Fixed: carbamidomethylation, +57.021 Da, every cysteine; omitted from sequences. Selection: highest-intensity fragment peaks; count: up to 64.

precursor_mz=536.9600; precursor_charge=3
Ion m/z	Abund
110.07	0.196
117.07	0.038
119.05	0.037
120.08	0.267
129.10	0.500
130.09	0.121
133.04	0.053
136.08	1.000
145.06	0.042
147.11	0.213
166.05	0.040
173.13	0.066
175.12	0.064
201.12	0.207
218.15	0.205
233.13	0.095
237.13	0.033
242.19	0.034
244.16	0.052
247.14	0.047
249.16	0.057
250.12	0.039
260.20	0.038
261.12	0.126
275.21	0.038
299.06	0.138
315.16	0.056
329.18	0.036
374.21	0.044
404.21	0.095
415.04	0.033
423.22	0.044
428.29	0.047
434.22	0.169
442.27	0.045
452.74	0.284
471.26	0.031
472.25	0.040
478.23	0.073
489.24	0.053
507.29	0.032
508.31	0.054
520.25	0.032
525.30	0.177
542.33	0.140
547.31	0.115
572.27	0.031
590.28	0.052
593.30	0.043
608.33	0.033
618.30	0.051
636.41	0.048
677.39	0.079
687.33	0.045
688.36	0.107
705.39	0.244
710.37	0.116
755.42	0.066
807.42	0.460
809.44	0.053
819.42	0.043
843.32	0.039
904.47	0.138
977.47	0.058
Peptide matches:
1. KVTVNYPPYISEAK (0.99)
Molecular formula: C75H117N17O22; Mass error: +1.4 ppm; Matched intensity: 71%; Bond coverage: 9 of 13; Species: Homo sapiens; Precursor neutral mass: 1607.858 Da; Order not shown by the fragments: K1-V4, S11-E12
Identified fragments: y1-H2O 129.10; y1-NH3 130.09; immonium Y 136.08; y1 147.11; y2-NH3 201.12; y2 218.15; int. YP-CO 233.13; int. YP 261.12; int. TVN 315.16; y3-H2O 329.18; int. PYI 374.21; y7++ 404.21; b4 428.29; y4 434.22; y8++ 452.74; int. PPYI 471.26; int. TVNY 478.23; b5-NH3 525.30; b5 542.33; y5 547.31; int. PYISE 590.28; a6 677.39; int. PPYISE 687.33; b6-NH3 688.36; b6 705.39; y6 710.37; y7 807.42; y8 904.47

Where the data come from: This one is from Homo sapiens. Sample details: material: urine; clinical group: healthy; extract: protein fraction (ultrafiltration retentate, digested); fraction: fraction 6; method: LC-MS/MS, Q Exactive. Fragmented using HCD.